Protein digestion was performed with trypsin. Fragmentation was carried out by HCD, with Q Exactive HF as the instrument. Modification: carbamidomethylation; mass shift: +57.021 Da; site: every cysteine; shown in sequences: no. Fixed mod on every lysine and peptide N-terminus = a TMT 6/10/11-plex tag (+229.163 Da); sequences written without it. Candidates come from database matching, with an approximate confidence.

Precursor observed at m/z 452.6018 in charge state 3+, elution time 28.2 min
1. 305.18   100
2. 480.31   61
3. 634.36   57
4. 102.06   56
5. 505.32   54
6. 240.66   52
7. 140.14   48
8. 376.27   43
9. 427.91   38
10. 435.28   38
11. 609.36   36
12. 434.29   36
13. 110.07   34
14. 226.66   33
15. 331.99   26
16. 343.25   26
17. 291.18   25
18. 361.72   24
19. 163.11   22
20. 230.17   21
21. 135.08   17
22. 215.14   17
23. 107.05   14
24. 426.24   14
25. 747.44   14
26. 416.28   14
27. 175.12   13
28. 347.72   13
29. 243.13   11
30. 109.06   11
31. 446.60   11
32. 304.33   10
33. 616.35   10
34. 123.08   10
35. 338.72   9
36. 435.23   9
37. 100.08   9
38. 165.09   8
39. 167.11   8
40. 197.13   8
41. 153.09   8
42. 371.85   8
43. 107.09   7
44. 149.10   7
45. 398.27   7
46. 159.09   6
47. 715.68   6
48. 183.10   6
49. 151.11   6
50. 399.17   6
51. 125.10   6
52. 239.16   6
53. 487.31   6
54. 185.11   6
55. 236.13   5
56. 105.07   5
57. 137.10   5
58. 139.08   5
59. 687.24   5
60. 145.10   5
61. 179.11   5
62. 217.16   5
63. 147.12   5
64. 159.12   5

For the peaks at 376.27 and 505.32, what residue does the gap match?
The distance between the peaks is 129.05, which fits the residue mass of glutamate (E), 129.04.

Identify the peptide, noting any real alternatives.
LHELQ(deam)EK 99%

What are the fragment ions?
102.06 immonium E, 110.07 immonium H, 215.14 int. EL-CO, 230.17 cleaved tag, 240.66 b2^2, 243.13 int. EL, 305.18 b3^2, 343.25 b1, 361.72 b4^2, 376.27 y1, 426.24 b5^2, 446.60 precursor-H2O^3, 480.31 b2, 487.31 y2-H2O, 505.32 y2, 609.36 b3, 616.35 y3-H2O, 634.36 y3, 747.44 y4

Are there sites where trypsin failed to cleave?
None present.